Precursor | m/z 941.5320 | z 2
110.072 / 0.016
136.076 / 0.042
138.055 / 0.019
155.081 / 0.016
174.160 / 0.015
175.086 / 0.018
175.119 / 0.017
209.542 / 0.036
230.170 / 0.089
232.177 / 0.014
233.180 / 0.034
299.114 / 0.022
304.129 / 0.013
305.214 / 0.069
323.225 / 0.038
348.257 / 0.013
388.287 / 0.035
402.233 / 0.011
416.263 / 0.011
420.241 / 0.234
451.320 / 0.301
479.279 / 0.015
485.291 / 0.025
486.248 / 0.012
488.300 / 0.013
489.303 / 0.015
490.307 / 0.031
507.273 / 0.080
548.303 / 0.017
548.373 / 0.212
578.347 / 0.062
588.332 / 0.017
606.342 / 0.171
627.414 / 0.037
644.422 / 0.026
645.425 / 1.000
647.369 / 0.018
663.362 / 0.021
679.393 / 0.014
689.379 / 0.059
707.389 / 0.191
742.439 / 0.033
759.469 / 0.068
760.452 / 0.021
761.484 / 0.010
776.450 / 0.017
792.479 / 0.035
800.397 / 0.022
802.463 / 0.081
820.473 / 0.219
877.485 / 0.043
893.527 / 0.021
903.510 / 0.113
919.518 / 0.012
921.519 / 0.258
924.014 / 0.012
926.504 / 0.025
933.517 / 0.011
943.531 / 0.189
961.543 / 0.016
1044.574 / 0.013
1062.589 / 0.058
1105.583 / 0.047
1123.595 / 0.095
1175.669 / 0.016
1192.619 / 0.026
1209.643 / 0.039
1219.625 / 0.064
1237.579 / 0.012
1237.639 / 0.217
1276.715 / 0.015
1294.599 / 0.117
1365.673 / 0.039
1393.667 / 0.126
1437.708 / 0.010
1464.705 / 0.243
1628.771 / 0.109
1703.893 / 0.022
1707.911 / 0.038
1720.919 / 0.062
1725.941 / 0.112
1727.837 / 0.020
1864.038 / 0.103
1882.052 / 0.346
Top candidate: [+304.2071]-DSVTLTW[+15.9949]NPPK[+304.2071] (0.90)
Mods: a TMTpro tag on the N-terminus, oxidation on W7 and a TMTpro tag on K11; Monoisotopic mass: 1881.0493 Da; Precursor mass error: +0.1 ppm; Bond coverage: 10 of 10; Protein's organism: Python bivittatus; Neutral mass: 1881.049 Da
Peak labels: 304.129 = int TW[+15.9949], 305.214 = cleaved tag, 420.241 = b1, 451.320 = y1, 479.279 = a2, 507.273 = b2, 548.373 = y2, 578.347 = a3, 606.342 = b3, 627.414 = y3-18, 645.425 = y3, 679.393 = y9-18^2, 689.379 = b4-18, 707.389 = b4, 742.439 = y4-17, 759.469 = y4, 792.479 = a5, 802.463 = b5-18, 820.473 = b5, 893.527 = a6, 903.510 = b6-18, 921.519 = b6, 961.543 = y5, 1044.574 = y6-18, 1062.589 = y6, 1105.583 = b7-18, 1123.595 = b7, 1175.669 = y7, 1209.643 = a8, 1219.625 = b8-18, 1237.639 = b8, 1276.715 = y8, 1882.052 = parent

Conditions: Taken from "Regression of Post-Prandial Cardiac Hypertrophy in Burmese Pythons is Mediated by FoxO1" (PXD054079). Taxonomy: Python bivittatus. Recorded for this sample: material: heart ventricle tissue; mixed: pooled feeding timepoints (TMT multiplex). Digestion was done with trypsin. Spectrometer: Q Exactive HF-X. Fragment peaks have been charge-reduced to 1+ wherever their charge could be determined.